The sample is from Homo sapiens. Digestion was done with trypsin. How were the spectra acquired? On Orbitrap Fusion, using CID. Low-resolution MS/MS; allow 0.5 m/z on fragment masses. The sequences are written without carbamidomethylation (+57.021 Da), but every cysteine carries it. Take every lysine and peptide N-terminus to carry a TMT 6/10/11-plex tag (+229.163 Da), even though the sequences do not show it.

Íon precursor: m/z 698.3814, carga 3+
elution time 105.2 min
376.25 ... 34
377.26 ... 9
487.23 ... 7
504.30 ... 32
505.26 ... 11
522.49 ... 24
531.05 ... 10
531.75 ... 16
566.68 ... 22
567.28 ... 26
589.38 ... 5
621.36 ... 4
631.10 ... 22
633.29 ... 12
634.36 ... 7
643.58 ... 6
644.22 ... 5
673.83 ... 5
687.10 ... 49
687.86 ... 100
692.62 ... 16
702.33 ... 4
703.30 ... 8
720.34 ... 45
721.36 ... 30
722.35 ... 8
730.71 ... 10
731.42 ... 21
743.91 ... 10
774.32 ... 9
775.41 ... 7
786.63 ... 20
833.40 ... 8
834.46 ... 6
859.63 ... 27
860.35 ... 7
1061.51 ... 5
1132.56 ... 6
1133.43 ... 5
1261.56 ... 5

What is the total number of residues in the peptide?
Its length is 15 residues.

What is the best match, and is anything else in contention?
SWTAVDTAAQISEQK 99%

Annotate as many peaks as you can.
[(376.25, "y(1)"), (377.26, "y(1) M+1"), (504.30, "y(2)"), (505.26, "y(2) M+1"), (522.49, "b(8)-18^2"), (531.75, "b(8)^2"), (567.28, "b(9)^2"), (631.10, "b(10)^2"), (633.29, "y(3)"), (634.36, "y(3) M+1"), (687.86, "b(11)^2"), (692.62, "precursor-18^3"), (702.33, "y(4)-18"), (703.30, "y(4)-17"), (720.34, "y(4)"), (730.71, "b(12)^2"), (774.32, "b(5)"), (833.40, "y(5)"), (859.63, "b(14)^2"), (1061.51, "b(8)"), (1132.56, "b(9)")]

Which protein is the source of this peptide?
HLA class I histocompatibility antigen, alpha chain E (HLA-E, P13747), residues 153 to 167.

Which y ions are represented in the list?
y1, y2, y3, y4 and y5.

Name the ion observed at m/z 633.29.
For m/z 633.29, the assignment is y(3): the last 3 residues (EQK), charge 1+.

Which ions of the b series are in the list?
b5, b8, b9, b10, b11, b12 and b14.